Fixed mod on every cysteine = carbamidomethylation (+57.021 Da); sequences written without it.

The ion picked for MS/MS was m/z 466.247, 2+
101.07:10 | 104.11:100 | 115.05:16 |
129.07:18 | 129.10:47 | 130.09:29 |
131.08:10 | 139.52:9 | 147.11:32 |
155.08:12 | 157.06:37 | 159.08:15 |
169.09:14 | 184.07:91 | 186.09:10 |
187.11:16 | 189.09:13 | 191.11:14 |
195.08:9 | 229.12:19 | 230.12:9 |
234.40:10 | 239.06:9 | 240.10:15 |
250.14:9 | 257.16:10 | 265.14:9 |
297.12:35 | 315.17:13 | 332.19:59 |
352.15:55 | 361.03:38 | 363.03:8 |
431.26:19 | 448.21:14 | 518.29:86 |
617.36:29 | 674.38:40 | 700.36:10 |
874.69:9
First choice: (+42.01)-NTGVSVGQK
Confidence in the match: 99%
Calculated mass: 930.4771 Da | Explained intensity: 53% | Precursor neutral mass: 930.479 Da
Fragment ions:
* 101.07 = immonium Q
* 129.07 = a1
* 129.10 = y1-H2O
* 130.09 = y1-NH3
* 131.08 = int. TG-CO
* 147.11 = y1
* 157.06 = b1
* 159.08 = int. TG
* 186.09 = int. GQ
* 187.11 = int. VS
* 230.12 = a2
* 240.10 = b2-H2O
* 257.16 = y2-H2O
* 297.12 = b3-H2O
* 315.17 = y3-NH3
* 332.19 = y3
* 431.26 = y4
* 518.29 = y5
* 617.36 = y6
* 674.38 = y7

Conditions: The specimen is from Homo sapiens. Experimental condition: run type: fraction series; material: post-mortem brain tissue; clinical group: dementia; fraction: ERLIC fraction 08. Digested with trypsin. The spectra were recorded with HCD fragmentation.